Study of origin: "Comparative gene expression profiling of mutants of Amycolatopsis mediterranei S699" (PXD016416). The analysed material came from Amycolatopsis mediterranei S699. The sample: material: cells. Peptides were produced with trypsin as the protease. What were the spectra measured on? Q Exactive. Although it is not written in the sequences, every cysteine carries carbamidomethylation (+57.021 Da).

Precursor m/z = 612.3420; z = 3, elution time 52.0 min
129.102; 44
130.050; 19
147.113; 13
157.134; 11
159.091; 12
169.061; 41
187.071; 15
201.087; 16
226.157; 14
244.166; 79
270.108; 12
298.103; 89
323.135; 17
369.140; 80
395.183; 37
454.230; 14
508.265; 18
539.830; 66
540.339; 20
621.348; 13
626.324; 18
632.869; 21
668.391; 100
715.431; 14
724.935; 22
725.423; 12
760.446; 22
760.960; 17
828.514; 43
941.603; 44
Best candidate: EGEAIAWHLLETLKPK - confident
Modifications: none | Mass error: +2.9 ppm | Explained intensity: 82% | Bonds covered: 11 of 15 | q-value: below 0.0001 | Measured neutral mass: 1834.004 Da
Assigned peaks:
147.113,y(1)
244.166,y(2)
715.431,y(6)
828.514,y(7)
941.603,y(8)
539.830,y(9)^2
632.869,y(10)^2
668.391,y(11)^2
724.935,y(12)^2
760.446,y(13)^2
187.071,b(2)
129.102,y(1)-H2O
169.061,b(2)-H2O
298.103,b(3)-H2O
369.140,b(4)-H2O
201.087,int. EA
395.183,int. AWH
508.265,int. IAWH
159.091,immonium W